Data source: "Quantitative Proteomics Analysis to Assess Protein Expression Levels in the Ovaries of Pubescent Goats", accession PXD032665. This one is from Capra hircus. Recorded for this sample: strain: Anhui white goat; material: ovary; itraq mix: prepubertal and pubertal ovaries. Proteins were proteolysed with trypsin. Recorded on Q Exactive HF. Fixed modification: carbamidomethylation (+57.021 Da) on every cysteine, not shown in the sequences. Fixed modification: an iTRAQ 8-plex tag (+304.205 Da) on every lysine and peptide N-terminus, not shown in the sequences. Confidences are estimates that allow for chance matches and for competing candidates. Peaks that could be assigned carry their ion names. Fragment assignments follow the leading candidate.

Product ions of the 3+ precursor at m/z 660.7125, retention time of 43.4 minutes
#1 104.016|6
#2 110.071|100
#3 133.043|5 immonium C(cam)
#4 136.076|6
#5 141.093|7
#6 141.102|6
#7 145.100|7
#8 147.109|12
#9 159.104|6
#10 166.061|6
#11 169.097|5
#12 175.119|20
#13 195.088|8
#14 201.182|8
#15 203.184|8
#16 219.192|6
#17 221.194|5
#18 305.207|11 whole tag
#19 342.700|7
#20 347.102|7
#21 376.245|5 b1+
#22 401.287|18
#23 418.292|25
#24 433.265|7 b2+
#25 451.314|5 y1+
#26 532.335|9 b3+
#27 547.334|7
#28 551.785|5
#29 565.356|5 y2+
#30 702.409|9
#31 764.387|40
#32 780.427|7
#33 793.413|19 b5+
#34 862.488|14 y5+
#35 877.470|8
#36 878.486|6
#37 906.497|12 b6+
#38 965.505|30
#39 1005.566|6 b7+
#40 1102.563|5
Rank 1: AGVTCIVLPAENK (confident)
Molecular formula: C73[13C]14H150N22[15N]2O25S
Calculated monoisotopic mass: 1979.1335 Da
Share of listed intensity explained: 20%
Bond coverage: 9 of 12
Taxon: Capra hircus
Order taken from the database: T4-C5, P9-E11